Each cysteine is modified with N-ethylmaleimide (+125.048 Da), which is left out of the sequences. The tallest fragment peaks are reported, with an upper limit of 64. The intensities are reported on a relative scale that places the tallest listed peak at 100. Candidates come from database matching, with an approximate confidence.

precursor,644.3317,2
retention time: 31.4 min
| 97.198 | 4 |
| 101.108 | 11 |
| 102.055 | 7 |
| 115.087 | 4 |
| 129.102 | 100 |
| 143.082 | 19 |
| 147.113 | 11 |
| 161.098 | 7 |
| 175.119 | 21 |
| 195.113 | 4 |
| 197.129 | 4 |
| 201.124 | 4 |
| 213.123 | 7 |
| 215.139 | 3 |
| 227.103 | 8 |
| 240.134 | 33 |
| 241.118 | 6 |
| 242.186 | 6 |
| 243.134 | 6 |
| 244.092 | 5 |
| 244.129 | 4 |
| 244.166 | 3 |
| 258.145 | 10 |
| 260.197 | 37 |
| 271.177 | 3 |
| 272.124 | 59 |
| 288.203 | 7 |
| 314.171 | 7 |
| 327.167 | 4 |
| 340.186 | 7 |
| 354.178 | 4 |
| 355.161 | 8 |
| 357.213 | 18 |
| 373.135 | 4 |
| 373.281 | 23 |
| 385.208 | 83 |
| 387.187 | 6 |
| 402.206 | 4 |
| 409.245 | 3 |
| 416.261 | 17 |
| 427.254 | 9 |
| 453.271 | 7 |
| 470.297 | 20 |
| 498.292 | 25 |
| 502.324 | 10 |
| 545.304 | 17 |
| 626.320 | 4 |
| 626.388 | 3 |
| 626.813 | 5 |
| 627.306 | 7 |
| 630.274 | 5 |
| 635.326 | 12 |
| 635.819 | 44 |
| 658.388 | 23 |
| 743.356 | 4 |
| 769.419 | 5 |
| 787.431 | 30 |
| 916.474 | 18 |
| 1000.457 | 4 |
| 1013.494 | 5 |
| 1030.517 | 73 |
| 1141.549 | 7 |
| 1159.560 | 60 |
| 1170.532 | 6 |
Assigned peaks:
175.119 y1 +R
288.203 y2 +I
416.261 y3 +Q
545.304 y4 +E
658.388 y5 +L
787.431 y6 +E
916.474 y7 +E
1030.517 y8 +N
1159.560 y9 +E
258.145 b2 +KE
630.274 b5 +NEE
743.356 b6 +L
1000.457 b8 +EQ
271.177 y2-NH3
769.419 y6-H2O
1013.494 y8-NH3
1141.549 y9-H2O
240.134 b2-H2O
241.118 b2-NH3
354.178 b3-H2O
355.161 b3-NH3
101.108 a1
635.326 prec-H2O++
635.819 prec-NH3++
215.139 int. EL-CO
243.134 int. EL
244.092 int. EN
373.135 int. ENE
102.055 imm. E
Top candidate: KENEELEQIR - confident, 99%
Formula: C53H90N16O21
Monoisotopic mass: 1286.6466 Da
Error: +1.7 ppm
Intensity explained: 46%
Backbone bonds with an ion: 9 of 9
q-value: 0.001
Protein's organism: Caenorhabditis elegans
Precursor neutral mass: 1286.649 Da
Residues whose order the peaks leave open: none

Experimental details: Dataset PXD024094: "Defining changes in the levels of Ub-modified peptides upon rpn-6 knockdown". The sample was obtained from Caenorhabditis elegans. Sample details: material: whole worms; genotype: wild type; time: day 5 of adulthood; extract: diGly (K-ε-GG) peptide enrichment; treatment: vector RNAi (control). Digestion enzyme: trypsin. Setup: Q Exactive HF, HCD.